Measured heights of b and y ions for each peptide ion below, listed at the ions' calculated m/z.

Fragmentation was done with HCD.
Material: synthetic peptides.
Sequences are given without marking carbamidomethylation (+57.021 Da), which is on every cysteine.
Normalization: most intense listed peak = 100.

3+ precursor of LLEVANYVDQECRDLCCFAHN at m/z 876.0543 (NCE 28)
227.175	100	b2
270.120	52	y2
341.157	18	y3
356.218	59	b3
455.286	12	b4
488.225	7	y4
526.324	3	b5
648.256	9	y5
676.768	3	y10^2
741.290	2	y11^2
805.319	17	y12^2
808.286	7	y6
862.832	19	y13^2
912.367	25	y14^2
921.371	7	y7
993.898	18	y15^2
1050.920	30	y16^2
1086.438	49	y17^2
1135.972	26	y18^2
1192.499	27	y9
1200.494	32	y19^2
1257.036	5	y20^2
1352.529	2	y10
1609.630	2	y12
1724.657	3	y13

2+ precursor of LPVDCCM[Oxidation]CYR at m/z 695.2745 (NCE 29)
175.119	5	y1
211.144	24	b2
310.213	6	b3
338.182	2	y2
425.239	8	b4
483.158	3	y6^2
498.213	6	y3
540.672	2	y7^2
590.206	2	y8^2
638.732	100	y9^2
645.248	2	y4
805.279	7	y5
965.310	13	y6
1080.337	51	y7
1179.405	25	y8
1276.458	7	y9

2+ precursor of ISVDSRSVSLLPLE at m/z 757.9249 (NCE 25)
148.060	1	y1
201.123	1	b2
261.145	3	y2
300.192	1	b3
358.197	100	y3
415.219	1	b4
466.246	1	b9^2
471.281	10	y4
522.788	4	b10^2
579.330	5	b11^2
584.365	1	y5
627.856	8	b12^2
657.867	1	y12^2
658.352	1	b6
671.397	1	y6
684.398	1	b13^2
701.383	1	y13^2
745.384	1	b7
844.452	3	b8
931.484	2	b9
1013.599	1	y9
1044.568	11	b10
1100.631	1	y10
1157.652	64	b11
1215.658	1	y11
1254.705	1	b12
1314.726	1	y12
1367.789	1	b13
1401.758	1	y13

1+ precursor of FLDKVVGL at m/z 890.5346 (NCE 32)
261.160	15	b2
288.192	1	y3
376.187	23	b3
504.282	34	b4
515.355	5	y5
603.350	100	b5
630.382	4	y6
702.419	42	b6
759.440	7	b7

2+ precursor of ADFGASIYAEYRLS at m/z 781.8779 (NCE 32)
187.071	6	b2
219.134	3	y2
334.140	3	b3
375.235	7	y3
391.161	19	b4
462.198	10	b5
538.298	30	y4
549.230	5	b6
662.314	3	b7
667.341	16	y5
738.378	43	y6
901.441	100	y7
1014.525	35	y8
1101.557	64	y9
1172.595	18	y10
1229.616	29	y11
1376.684	4	y12

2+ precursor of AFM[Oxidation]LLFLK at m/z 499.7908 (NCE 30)
147.113	41	y1
219.113	42	b2
260.197	34	y2
366.148	32	b3
407.265	48	y3
464.272	26	y7^2
479.232	8	b4
520.349	31	y4
592.316	6	b5
633.433	69	y5
780.469	100	y6
927.537	6	y7

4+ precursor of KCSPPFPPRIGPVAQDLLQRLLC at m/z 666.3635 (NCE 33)
179.048	100	y1
285.639	10	b5^2
289.133	12	b2
292.133	21	y2
376.165	12	b3
413.222	2	b11^3
473.218	15	b4
561.318	23	y4
619.329	33	b11^2
689.376	71	y5
717.390	47	b13^2
752.908	34	b14^2
753.412	56	b20^3
791.107	17	b21^3
792.107	4	y21^3
802.460	68	y6
816.938	7	b15^2
828.802	17	b22^3
874.451	75	b16^2
915.544	15	y7
925.027	3	y16^2
930.993	17	b17^2
973.554	4	y17^2
1030.571	21	y8

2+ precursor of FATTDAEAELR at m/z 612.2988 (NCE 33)
175.119	14	y1
219.113	95	b2
288.203	45	y2
320.160	18	b3
417.246	11	y3
421.208	1	b4
452.722	3	y8^2
488.283	49	y4
503.246	2	y9^2
536.235	2	b5
607.272	1	b6
617.325	43	y5
688.362	82	y6
803.389	100	y7
904.437	77	y8
1005.485	92	y9
1076.522	23	y10

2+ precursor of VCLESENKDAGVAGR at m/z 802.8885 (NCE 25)
175.119	7	y1
232.140	15	y2
260.106	66	b2
303.178	27	y3
373.190	31	b3
402.246	4	y4
459.267	20	y5
502.233	25	b4
530.305	75	y6
552.276	17	y11^2
589.265	4	b5
616.797	19	y12^2
645.331	41	y7
673.339	78	y13^2
718.308	8	b6
753.354	100	y14^2
773.426	17	y8
832.351	6	b7
887.469	45	y9
960.445	6	b8
1016.512	30	y10
1075.472	47	b9
1103.544	85	y11
1146.510	10	b10
1203.531	5	b11
1232.587	43	y12
1302.599	11	b12
1345.671	43	y13
1373.637	6	b13

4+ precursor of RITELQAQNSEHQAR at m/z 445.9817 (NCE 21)
175.119	1	y1
246.156	1	y2
250.645	1	b4^2
256.140	1	y4^2
270.192	2	b2
307.187	7	b5^2
320.662	1	y5^2
323.821	1	y8^3
347.500	5	y9^3
364.178	2	y6^2
371.216	6	b6^2
374.215	2	y3
390.187	5	y10^3
406.735	2	b7^2
421.199	12	y7^2
427.881	4	y11^3
485.228	17	y8^2
500.283	68	b4
511.274	3	y4
520.747	100	y9^2
584.776	27	y10^2
613.367	31	b5
640.316	1	y5
641.318	3	y11^2
705.840	1	y12^2
727.348	3	y6
741.425	7	b6
812.462	1	b7
841.391	5	y7
969.450	1	y8

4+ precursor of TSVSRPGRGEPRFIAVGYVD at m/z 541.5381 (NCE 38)
134.045	37	y1
189.087	5	b2
233.113	11	y2
421.236	3	b8^2
427.565	4	b12^3
449.746	1	b9^2
476.588	3	b13^3
514.268	15	b10^2
531.289	3	b5
537.962	15	b15^3
570.985	12	b16^3
589.992	100	b17^3
625.999	1	y17^3
633.330	1	y11^2
644.346	26	b18^3
659.022	5	y18^3
677.369	1	b19^3
688.032	6	y19^3
736.388	1	y7
770.921	1	b14^2
806.439	4	b15^2
841.464	1	b8
855.974	2	b16^2
884.484	29	b17^2
966.016	3	b18^2

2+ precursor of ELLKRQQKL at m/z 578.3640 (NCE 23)
243.134	5	b2
260.197	5	y2
457.301	17	y7^2
512.817	100	b8^2
513.843	10	y8^2
672.415	7	y5
800.510	9	y6
896.531	10	b7
913.594	8	y7

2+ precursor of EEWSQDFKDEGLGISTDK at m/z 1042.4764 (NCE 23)
147.113	14	y1
259.092	11	b2
262.140	15	y2
363.187	17	y3
445.172	8	b3
450.219	67	y4
532.204	6	b4
563.304	8	y5
620.325	35	y6
660.262	6	b5
733.409	6	y7
761.328	4	b13^2
775.289	27	b6
776.878	10	y14^2
790.430	30	y8
817.870	4	b14^2
820.394	44	y15^2
913.434	100	y16^2
919.473	38	y9
922.358	14	b7
969.424	19	b17^2
977.955	19	y17^2
1034.500	64	y10
1050.453	7	b8
1162.595	24	y11
1165.480	25	b9
1294.522	17	b10
1309.663	45	y12
1351.544	3	b11
1424.690	25	y13
1464.628	13	b12
1521.649	6	b13
1552.749	9	y14
1634.733	19	b14
1639.781	8	y15
1721.765	4	b15
1937.840	8	b17

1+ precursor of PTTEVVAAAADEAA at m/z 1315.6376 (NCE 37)
199.108	23	b2
300.155	21	b3
429.198	100	b4
528.266	51	b5
627.335	15	b6